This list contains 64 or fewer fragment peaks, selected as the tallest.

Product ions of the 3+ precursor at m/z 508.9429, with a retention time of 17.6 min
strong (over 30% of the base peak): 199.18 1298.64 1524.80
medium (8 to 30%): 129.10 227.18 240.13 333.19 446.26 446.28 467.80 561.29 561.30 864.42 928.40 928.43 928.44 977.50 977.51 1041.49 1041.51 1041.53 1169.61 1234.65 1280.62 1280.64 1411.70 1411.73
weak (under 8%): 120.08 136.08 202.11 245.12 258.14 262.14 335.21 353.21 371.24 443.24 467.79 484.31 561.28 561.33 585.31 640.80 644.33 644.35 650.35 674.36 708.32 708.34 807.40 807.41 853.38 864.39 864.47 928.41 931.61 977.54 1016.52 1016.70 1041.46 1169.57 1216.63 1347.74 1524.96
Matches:
1. LLEKLGYM(+15.99)DLASR | 99%
PTMs: oxidation on M8 | Molecular formula: C67H113N17O21S | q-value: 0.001 | From protein: Leucyl-cystinyl aminopeptidase (LNPEP, Q9UIQ6) | Residues whose order the peaks leave open: G6-Y7, A11-R13
Labelled peaks: 199.18 -> a2, 227.18 -> b2, 245.12 -> y2-17, 333.19 -> y3, 446.28 -> y4, 484.31 -> b4, 561.30 -> y5, 585.31 -> y10^2, 708.34 -> y6, 853.38 -> y7-18, 864.42 -> y8-64, 928.41 -> y8, 977.51 -> y9-64, 1041.51 -> y9, 1169.61 -> y10, 1234.65 -> y11-64, 1280.64 -> y11-18, 1298.64 -> y11, 1347.74 -> y12-64, 1411.73 -> y12

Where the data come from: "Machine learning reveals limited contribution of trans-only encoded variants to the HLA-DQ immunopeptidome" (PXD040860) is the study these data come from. Material from Homo sapiens was analysed. The sample: run type: fraction series; strain: IHW09084; material: HLA-homozygous B lymphoblastoid cells; medium: RPMI with 15% fetal bovine serum and sodium pyruvate; extract: HLA-DQ-bound peptides (SPVL3 antibody affinity eluate); fraction: RP-HPLC fraction 22. Peptides analyzed as is, no protease digest. Instrument = TripleTOF 5600.